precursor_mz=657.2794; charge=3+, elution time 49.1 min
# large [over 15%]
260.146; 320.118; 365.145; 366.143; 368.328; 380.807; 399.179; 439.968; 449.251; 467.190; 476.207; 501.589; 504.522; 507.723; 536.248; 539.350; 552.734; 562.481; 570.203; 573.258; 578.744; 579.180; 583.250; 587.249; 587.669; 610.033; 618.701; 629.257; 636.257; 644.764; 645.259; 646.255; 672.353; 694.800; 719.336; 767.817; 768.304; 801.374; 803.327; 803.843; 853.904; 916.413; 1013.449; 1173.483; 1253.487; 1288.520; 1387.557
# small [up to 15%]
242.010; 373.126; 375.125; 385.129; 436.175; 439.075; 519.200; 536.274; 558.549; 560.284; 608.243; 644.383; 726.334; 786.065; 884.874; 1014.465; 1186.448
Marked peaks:
801.374,y6
916.413,y7
1013.449,y8
1173.483,y9
587.249,y9 2+
1288.520,y10
644.764,y10 2+
1387.557,y11
767.817,y12 2+
884.874,y14 2+
365.145,b3
436.175,b4
583.250,b5
636.257,y10-NH3 2+
ID: (cam)-SGYAFVDC(cam)PDEHWAMK
Assignment confidence: leaning, 70%

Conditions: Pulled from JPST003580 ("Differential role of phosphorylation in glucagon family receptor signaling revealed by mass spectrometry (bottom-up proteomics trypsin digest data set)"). Species: Homo sapiens. FreeStyle 293-F lysates; anti-FLAG (or streptavidin) enrichment on AssayMap Bravo; reduction, alkylation, trypsin/Lys-C digest; nanoElute C18 80 min gradient on timsTOF Pro, DDA-PASEF and DIA-PASEF; Mascot search and Skyline quantification. Recorded for this sample: strain: FreeStyle 293-F; material: cells; treatment: biotinylated GCGR antagonist; dose: 1 µM; time: 10 min. Digestion enzyme: trypsin.